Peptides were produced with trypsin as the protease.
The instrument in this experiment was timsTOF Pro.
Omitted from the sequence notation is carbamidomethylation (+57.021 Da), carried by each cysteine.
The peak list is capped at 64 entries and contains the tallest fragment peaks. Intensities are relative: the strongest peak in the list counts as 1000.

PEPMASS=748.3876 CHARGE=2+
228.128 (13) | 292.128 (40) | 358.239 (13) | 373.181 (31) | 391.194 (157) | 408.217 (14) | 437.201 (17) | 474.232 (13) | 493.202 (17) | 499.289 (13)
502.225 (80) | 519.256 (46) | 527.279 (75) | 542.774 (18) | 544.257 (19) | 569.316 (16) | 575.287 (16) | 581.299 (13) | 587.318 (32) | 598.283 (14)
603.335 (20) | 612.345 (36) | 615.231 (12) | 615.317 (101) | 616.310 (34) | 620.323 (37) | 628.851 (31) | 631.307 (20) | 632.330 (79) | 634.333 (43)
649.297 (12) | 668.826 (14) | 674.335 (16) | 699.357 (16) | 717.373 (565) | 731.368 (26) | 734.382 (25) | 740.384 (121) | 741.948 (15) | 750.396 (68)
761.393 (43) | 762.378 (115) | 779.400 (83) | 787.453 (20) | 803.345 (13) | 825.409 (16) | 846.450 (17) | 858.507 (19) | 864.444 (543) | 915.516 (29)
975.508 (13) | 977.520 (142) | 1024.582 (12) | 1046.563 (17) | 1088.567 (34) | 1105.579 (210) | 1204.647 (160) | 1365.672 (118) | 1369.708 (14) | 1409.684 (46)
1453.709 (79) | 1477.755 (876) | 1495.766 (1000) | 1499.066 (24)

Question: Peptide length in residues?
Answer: 13 residues in total.

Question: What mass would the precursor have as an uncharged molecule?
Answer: Mass (neutral) 1494.761 Da, computed as (m/z − 1.00728) × 2.

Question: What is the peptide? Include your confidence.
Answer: QYVQLFPTDGLSK
ID confidence: 0.99

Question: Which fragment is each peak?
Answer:
mz,ion
620.323,y6
717.373,y7 +P
864.444,y8 +F
1105.579,y10 +QL
1204.647,y11 +V
292.128,b2 +QY
391.194,b3 +V
519.256,b4 +Q
632.330,b5 +L
779.400,b6 +F
977.520,b8 +PT
699.357,y7-H2O
1088.567,y10-NH3
373.181,b3-H2O
502.225,b4-NH3
615.317,b5-NH3
761.393,b6-H2O
762.378,b6-NH3
1495.766,precursor

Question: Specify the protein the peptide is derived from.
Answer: TPR-like protein (PDIGIT_LOCUS12166, A0A9W4UQ09), residues 21 to 33.

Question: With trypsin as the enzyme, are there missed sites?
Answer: None present.